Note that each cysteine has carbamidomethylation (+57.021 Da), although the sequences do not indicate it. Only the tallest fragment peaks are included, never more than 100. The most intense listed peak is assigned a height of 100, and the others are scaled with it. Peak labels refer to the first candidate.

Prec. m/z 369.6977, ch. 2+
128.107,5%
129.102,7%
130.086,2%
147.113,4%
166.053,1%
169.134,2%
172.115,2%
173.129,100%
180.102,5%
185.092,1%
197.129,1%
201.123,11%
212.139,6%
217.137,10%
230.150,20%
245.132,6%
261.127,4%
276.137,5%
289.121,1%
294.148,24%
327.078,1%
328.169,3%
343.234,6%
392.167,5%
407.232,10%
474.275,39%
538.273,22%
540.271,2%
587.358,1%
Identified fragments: y1 +K (147.11) | y2 +M(ox) (294.15) | y3 +I (407.23) | y4 +M (538.27) | b2 +SL (201.12) | y1-H2O (129.10) | y1-NH3 (130.09) | y2-CH4SO (230.15) | y2-H2O (276.14) | y3-CH4SO (343.23) | y4-CH4SO (474.28) | y4-NH3^2 (261.13) | y5-CH4SO (587.36) | a2 (173.13) | internal LM-CO (217.14) | internal LM (245.13) | internal MIM(ox) (392.17)
Best candidate: SLMIM(ox)K
Confidence: 0.98
Could also be: none found
Modified residues: oxidation on M5; Elemental formula: C31H59N7O9S2; Error: -1.0 ppm; Matched intensity: 90%; Bonds covered: 4 of 5; Precursor neutral mass: 737.381 Da

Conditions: Source species: Homo sapiens. MS/MS fragmentation: HCD.